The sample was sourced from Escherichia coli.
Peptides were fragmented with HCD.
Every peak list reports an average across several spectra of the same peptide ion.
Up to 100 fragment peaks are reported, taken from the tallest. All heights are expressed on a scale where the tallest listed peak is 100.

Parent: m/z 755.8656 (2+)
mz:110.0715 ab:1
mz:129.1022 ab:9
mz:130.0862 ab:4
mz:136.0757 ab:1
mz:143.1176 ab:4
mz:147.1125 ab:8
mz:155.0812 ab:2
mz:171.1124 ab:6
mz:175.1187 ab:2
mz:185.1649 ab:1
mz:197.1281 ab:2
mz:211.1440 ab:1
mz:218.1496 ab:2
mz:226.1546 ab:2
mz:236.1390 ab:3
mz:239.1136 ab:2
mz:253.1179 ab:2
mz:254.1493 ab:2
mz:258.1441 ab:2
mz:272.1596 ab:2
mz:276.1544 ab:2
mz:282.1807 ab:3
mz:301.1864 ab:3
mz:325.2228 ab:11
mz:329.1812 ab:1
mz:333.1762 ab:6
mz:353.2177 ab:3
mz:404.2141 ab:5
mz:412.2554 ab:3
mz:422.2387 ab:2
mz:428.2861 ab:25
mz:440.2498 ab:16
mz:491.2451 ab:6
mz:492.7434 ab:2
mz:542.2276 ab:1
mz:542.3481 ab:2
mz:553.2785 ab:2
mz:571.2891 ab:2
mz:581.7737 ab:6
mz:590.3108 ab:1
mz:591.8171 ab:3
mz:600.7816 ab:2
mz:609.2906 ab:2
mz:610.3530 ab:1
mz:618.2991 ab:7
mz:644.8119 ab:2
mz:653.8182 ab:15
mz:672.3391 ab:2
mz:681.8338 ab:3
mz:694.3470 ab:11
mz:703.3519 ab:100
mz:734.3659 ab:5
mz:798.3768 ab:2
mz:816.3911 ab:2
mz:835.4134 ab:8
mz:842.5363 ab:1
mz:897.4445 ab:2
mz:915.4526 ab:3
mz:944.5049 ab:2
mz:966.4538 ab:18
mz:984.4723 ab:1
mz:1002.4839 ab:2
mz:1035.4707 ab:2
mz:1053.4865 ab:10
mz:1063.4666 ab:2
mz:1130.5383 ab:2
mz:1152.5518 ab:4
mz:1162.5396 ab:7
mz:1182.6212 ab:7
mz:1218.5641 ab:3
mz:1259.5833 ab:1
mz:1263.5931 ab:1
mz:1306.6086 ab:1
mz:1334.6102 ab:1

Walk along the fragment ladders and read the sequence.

Given a precursor m/z of 755.8656 and a charge of 2+, the neutral mass equals 1509.717 Da.

Beginning at water plus a proton (19.018), read the y ions from the C-terminus:
y1 147.1125: +128.0947 = K
y2 276.1544: +129.0419 = E
y3 333.1762: +57.0218 = G
y4 404.2141: +71.0379 = A
y5 491.2451: +87.0310 = S
y6 590.3108: +99.0657 = V
y8 734.3659: +144.0551 = tentatively G + S, order unknown
y9 835.4134: +101.0475 = T
y10 966.4538: +131.0404 = M
y11 1053.4865: +87.0327 = S
y12 1152.5518: +99.0653 = V
From the final y ion to the full peptide (MH+): 358.17 = a gap that this step does not resolve

Combined: {358.17}VSMT{144.0551}VSAGEK. These steps give only the mass of each gap.

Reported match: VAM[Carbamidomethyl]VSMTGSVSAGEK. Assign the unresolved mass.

The gap of 358.17 is VAM[Carbamidomethyl], calculated 358.167.
The gap of 144.0551 is GS, calculated 144.053.
Calculated mass 1509.717 Da; observed 1509.717 Da.

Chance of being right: 98%
Annotation: 129.1022 [y1-H2O]; 130.0862 [y1-NH3]; 143.1176 [a2]; 147.1125 [y1]; 171.1124 [b2]; 258.1441 [y2-H2O]; 276.1544 [y2]; 333.1762 [y3]; 404.2141 [y4]; 491.2451 [y5]; 590.3108 [y6]; 734.3659 [y8]; 835.4134 [y9]; 966.4538 [y10]; 1035.4707 [y11-H2O]; 1053.4865 [y11]; 1152.5518 [y12]